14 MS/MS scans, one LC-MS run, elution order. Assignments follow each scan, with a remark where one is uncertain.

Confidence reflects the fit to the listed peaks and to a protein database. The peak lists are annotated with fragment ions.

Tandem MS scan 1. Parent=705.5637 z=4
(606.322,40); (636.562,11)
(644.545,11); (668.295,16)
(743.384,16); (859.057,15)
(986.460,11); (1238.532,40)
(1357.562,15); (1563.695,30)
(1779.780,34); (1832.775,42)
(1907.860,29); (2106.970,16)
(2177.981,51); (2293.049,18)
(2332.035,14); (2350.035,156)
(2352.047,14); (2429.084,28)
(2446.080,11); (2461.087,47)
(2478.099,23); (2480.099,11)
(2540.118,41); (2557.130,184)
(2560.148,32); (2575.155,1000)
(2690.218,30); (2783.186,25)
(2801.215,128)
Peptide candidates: unknown
Precursor neutral mass: 2818.226 Da

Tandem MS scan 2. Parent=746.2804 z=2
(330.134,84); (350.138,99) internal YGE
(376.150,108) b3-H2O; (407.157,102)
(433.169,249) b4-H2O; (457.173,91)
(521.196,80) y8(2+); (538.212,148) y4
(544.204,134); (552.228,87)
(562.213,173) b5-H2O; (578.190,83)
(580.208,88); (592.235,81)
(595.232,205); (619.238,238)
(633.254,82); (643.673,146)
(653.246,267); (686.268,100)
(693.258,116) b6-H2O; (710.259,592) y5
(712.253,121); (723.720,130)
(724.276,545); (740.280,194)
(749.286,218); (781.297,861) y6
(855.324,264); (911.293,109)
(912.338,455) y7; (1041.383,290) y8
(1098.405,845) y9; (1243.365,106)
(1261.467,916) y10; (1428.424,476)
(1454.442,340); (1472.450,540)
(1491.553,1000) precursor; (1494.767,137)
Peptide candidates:
- ETYGEMAD[+57.0215]C[+57.0215]C[+57.0215]AK - low, 60%
- ETYGEMADC[+57.0215]C[+57.0215]AK[+57.0215] - very low, 10%
Localization is not certain.
Precursor neutral mass: 1490.546 Da

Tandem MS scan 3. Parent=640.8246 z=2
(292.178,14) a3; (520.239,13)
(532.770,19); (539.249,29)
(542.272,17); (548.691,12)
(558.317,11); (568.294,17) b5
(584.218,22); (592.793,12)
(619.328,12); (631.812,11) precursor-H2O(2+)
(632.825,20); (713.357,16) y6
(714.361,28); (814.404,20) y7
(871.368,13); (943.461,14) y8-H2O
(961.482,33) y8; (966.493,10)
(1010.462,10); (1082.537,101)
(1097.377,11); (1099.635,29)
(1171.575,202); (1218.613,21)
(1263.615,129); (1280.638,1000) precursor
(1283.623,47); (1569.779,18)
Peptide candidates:
- HS[-18.0106]IFTPETNPR - low, 40%
Precursor neutral mass: 1279.635 Da

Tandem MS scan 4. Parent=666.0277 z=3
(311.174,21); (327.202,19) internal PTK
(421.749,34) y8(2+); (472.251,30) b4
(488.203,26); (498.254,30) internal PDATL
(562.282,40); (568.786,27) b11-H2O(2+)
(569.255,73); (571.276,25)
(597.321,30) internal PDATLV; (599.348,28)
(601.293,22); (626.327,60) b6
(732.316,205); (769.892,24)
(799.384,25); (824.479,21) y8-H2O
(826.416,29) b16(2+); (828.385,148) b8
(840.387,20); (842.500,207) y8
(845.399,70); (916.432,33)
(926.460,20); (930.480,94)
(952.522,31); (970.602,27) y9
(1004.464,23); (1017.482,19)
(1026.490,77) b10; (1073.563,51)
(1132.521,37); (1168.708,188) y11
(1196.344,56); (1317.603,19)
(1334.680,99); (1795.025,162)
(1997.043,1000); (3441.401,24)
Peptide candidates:
- SDIRPGSDPTKPDATLVVK - high, 90%
Calculated monoisotopic mass: 1995.0637 Da
Intensity explained: 29%
Precursor neutral mass: 1995.061 Da

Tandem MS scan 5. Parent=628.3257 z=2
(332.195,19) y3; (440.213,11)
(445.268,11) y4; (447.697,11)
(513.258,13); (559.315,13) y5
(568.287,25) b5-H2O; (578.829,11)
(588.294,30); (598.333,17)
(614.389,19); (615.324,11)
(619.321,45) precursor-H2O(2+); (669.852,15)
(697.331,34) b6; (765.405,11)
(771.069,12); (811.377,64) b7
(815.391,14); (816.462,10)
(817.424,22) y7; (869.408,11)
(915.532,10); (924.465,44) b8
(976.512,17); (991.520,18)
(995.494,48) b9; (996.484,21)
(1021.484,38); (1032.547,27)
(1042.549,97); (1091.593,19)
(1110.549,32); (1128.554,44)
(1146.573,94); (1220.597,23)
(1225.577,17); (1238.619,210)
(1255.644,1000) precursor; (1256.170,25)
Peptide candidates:
- HSTIFE[-18.0106]NLANK - very low, 30%
- HST[-18.0106]IFENLANK - very low, 30%
- HS[-18.0106]TIFENLANK - very low, 30%
Localization is not certain.
Precursor neutral mass: 1254.637 Da

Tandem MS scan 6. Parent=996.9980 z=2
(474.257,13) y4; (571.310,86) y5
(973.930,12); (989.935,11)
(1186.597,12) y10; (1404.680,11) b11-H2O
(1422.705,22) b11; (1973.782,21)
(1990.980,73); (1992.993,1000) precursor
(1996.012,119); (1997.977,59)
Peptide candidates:
- [+57.0215]-YLDKTEQWSTLPPETK - very low, 20%
- YLDK[+57.0215]TEQWSTLPPETK - very low, 5%
Localization is not certain.
Precursor neutral mass: 1991.981 Da

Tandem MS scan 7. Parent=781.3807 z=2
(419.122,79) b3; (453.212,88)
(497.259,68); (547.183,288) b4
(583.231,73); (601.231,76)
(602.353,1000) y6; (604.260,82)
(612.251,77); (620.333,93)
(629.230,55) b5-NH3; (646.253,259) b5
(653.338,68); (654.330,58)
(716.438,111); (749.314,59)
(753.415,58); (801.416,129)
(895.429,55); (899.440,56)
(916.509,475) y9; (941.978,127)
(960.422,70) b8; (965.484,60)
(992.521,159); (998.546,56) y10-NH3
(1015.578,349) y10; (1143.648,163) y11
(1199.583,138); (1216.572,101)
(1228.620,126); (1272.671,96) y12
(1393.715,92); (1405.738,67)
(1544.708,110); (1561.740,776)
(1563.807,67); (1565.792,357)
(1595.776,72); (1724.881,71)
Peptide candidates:
- C[+57.0215]EEQVNSLPGSITK - high, 90%
Calculated monoisotopic mass: 1560.7454 Da
Intensity explained: 45%
Precursor neutral mass: 1560.747 Da

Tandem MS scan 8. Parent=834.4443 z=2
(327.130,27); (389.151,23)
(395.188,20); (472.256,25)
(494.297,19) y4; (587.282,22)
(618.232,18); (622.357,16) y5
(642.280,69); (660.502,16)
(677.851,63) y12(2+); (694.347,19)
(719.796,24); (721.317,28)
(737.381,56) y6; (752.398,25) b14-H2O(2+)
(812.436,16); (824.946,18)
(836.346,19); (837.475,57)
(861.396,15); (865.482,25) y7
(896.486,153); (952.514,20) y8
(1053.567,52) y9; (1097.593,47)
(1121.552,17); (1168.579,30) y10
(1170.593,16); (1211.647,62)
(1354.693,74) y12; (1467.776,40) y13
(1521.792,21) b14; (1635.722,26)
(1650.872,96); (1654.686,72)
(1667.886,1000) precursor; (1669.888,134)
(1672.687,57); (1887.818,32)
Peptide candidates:
- VTISVDTSKN[+0.9840]QFSLK - high, 95%
Calculated monoisotopic mass: 1666.8778 Da
Intensity explained: 56%
Precursor neutral mass: 1666.874 Da

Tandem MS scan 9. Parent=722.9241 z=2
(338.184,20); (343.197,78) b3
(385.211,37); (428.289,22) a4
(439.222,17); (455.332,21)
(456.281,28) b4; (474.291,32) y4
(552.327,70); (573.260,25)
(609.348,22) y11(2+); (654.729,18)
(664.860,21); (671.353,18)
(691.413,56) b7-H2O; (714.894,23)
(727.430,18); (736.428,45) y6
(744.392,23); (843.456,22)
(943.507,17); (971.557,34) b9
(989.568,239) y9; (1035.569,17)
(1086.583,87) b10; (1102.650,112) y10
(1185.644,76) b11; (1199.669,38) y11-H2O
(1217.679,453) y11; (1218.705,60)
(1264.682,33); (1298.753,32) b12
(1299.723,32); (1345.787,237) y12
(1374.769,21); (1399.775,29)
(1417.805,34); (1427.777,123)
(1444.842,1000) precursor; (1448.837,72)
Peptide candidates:
- VKDLAT[-18.0106]VYVDVLK - high, 85%
Calculated monoisotopic mass: 1443.8337 Da
Intensity explained: 77%
Precursor neutral mass: 1443.834 Da

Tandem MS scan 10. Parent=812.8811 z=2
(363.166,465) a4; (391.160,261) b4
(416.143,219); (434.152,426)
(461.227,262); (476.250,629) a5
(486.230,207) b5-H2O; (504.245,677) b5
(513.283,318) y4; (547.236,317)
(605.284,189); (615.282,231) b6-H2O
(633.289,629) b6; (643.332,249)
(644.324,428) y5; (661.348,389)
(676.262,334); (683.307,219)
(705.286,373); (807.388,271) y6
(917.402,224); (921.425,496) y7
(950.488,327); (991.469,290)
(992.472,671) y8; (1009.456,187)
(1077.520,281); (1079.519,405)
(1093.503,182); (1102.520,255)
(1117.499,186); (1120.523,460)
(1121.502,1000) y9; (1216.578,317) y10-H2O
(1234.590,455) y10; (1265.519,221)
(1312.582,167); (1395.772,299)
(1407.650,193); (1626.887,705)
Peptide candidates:
- AGDFLEANYMN[-17.0265]LQR - very low, 20%
- AGDFLEANYMNLQ[-17.0265]R - very low, 15%
Localization is not certain.
Precursor neutral mass: 1623.748 Da

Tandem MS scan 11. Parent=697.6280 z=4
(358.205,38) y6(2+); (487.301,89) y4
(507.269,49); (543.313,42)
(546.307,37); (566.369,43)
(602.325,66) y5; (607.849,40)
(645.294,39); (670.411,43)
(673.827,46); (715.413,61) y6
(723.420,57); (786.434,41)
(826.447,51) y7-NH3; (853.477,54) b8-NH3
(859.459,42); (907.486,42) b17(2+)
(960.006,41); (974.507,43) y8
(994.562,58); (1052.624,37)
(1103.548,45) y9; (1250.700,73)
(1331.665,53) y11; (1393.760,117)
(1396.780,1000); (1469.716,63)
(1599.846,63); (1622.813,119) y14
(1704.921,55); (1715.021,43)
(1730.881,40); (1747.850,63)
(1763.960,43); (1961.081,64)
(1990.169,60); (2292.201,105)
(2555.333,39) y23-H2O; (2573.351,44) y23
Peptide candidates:
- ITPGKPYILT[-18.0106]VPGHLDEMQLDIQAR - very low, 30%
Precursor neutral mass: 2786.483 Da

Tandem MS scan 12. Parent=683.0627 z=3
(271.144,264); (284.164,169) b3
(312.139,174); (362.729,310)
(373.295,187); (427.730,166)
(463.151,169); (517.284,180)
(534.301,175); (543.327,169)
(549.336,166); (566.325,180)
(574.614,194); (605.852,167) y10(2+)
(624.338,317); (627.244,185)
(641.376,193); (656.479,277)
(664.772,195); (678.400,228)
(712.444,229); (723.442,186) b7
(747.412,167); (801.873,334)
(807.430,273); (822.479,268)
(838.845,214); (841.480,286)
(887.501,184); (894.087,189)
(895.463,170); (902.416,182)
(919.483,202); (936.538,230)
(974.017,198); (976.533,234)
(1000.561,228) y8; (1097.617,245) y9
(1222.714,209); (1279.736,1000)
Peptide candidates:
- PSVLQVVNLPIVERPVC[+57.0215]K - moderate, 65%
- PSVLQVVNLPLVERPVC[+57.0215]K - very low, 5%
These differ only by I and L, which have the same mass.
Precursor neutral mass: 2046.166 Da

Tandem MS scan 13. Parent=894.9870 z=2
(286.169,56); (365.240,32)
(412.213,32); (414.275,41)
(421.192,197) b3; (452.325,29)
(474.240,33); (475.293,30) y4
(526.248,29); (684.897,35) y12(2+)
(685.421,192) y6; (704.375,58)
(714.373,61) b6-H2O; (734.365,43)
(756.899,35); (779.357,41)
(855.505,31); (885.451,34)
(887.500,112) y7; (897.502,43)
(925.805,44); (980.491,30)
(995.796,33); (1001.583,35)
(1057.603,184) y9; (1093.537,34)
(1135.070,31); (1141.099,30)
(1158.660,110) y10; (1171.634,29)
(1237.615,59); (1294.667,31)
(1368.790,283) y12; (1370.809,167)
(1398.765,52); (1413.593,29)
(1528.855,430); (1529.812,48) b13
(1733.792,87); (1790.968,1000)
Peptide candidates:
- FIC[+57.0215]PLTGLW[+15.9949]PINTLK - moderate, 75%
Precursor neutral mass: 1787.959 Da

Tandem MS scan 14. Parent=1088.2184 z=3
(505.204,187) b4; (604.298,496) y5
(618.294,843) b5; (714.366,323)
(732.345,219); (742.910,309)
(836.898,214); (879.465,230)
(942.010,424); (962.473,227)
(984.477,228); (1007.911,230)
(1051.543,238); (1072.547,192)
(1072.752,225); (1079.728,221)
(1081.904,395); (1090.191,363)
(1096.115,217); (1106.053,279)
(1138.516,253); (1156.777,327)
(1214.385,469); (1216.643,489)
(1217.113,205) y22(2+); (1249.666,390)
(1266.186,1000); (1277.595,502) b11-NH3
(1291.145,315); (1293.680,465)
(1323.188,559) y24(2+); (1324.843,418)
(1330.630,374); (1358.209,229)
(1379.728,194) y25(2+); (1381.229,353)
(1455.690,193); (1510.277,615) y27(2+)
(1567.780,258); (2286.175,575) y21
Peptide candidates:
- DQFNLIVFSTEATQWRPSLVPASAENVN[+0.9840]K - very low, 30%
- DQFNLIVFSTEATQWRPSLVPASAEN[+0.9840]VNK - very low, 25%
Localization is not certain.
Precursor neutral mass: 3261.633 Da

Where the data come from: This sample is of Homo sapiens origin. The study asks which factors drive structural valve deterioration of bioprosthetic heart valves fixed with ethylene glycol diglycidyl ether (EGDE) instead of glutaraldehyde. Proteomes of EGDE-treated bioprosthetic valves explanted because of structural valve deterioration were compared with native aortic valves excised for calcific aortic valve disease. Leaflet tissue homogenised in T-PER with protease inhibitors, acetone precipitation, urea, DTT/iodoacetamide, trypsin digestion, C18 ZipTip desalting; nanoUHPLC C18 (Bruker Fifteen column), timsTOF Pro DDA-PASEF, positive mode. For digestion, trypsin was used.